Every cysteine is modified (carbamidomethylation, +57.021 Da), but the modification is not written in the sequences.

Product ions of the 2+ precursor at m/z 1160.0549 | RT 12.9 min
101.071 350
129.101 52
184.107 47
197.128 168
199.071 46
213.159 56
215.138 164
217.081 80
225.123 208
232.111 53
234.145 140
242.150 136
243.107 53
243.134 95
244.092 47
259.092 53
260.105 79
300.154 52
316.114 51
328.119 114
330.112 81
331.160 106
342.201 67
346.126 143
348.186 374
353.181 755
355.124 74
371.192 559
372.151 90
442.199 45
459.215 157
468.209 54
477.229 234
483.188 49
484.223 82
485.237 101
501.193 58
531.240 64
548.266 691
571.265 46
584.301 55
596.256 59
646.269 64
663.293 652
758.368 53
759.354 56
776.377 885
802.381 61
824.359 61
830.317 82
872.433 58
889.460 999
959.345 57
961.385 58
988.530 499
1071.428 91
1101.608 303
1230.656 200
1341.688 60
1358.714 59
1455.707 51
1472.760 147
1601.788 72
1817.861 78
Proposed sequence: ELQMSEENQELVILDAENSK
Estimated probability: 99%
Elemental formula: C96H159N25O39S
Calculated mass: 2318.0948 Da
Precursor error: +0.2 ppm
Intensity explained: 90%
Backbone bonds with an ion: 16 of 19
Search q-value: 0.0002
Observed mass: 2318.095 Da
Residues whose order the peaks leave open: E1-L2, S5-E6, S19-K20
Annotation:
mz,ion
101.071,Imm-Q
129.101,y1-H2O
199.071,SE-H2O internal
213.159,LV internal
215.138,a2
217.081,SE internal
225.123,b2-H2O
232.111,QM-CO internal
234.145,y2
242.150,LQ internal
243.107,NQ internal
243.134,b2
244.092,EN internal
259.092,EE internal
260.105,QM internal
300.154,LDA internal
316.114,DAE internal
331.160,y3-NH3
342.201,ELV internal
346.126,SEE internal
348.186,y3
353.181,b3-H2O
371.192,b3
372.151,ENQ internal
459.215,y4-H2O
477.229,y4
484.223,b4-H2O
485.237,NQEL internal
501.193,EENQ internal
531.240,y5-NH3
548.266,y5
646.269,y6-NH3
663.293,y6
758.368,y7-H2O
759.354,y7-NH3
776.377,y7
830.317,b7-NH3
872.433,y8-NH3
889.460,y8
961.385,b8
988.530,y9
1101.608,y10
1230.656,y11
1341.688,y12-NH3
1358.714,y12
1472.760,y13
1601.788,y14
1817.861,y16

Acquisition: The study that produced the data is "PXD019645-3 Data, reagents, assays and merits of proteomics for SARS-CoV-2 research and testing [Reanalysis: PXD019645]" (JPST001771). Experimental condition: material: cells. Digestion of the proteins employed trypsin. Spectrometer: Orbitrap Fusion Lumos.